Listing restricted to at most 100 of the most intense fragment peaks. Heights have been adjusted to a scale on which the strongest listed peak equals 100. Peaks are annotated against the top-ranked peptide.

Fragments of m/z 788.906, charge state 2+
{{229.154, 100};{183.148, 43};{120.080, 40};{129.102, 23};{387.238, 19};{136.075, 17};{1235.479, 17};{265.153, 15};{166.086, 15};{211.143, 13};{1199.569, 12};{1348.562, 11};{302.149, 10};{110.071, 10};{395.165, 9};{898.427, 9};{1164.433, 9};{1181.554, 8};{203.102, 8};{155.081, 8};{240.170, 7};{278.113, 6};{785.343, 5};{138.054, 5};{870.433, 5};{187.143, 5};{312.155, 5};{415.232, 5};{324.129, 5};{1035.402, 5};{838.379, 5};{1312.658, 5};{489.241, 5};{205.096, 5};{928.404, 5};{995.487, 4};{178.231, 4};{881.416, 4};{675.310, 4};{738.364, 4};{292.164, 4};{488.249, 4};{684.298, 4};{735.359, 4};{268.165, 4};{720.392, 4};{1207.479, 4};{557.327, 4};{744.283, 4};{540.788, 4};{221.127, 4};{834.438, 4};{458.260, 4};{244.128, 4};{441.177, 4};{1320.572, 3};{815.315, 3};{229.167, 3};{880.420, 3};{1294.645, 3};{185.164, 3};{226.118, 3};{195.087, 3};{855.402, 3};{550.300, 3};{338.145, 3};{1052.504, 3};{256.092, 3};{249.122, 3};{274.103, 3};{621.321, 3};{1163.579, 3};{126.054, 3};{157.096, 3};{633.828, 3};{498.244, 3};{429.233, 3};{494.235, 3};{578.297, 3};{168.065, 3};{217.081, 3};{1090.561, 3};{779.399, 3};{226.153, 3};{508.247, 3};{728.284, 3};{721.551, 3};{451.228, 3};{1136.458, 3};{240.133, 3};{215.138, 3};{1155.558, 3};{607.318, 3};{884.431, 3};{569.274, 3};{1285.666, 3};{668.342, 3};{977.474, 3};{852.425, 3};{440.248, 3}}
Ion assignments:
166.086 y1
265.153 y2
205.096 b2
302.149 b3
415.232 b4
578.297 b5
855.402 b7
1199.569 b10
1312.658 b11
675.310 b6-NH3
838.379 b7-NH3
1181.554 b10-H2O
1294.645 b11-H2O
387.238 a4
550.300 a5
268.165 GPI internal
429.233 DTIV internal
441.177 YNY internal
458.260 KDTI internal
488.249 PIYN internal
569.274 YNYK internal
120.080 immonium F
136.075 immonium Y
Best candidate: FGPIYNYKDTIVF, probability 99%
PTMs: none
Monoisotopic mass: 1575.7973 Da
Explained intensity: 28%
Bonds covered: 8 of 12
Protein match: C4b-binding protein alpha chain (C4BPA, P04003)
Organism: Homo sapiens
Neutral mass: 1575.797 Da
Likely co-fragmented peptide: GDTFSCMVGHEALPL/2 at m/z 788.86, with y2 229.154, b3 274.103, b10 1035.402, b11 1164.433, b12 1235.479, b13 1348.562

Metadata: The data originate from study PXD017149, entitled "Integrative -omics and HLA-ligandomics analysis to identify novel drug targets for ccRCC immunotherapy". Material from Homo sapiens was analysed. The sample: material: tumor tissue; clinical group: clear cell renal cell carcinoma; extract: HLA class II peptides (Tü39 and L243 immunoprecipitation). Protease digestion: not performed. Instrument used: LTQ Orbitrap. Fragmentation used: HCD.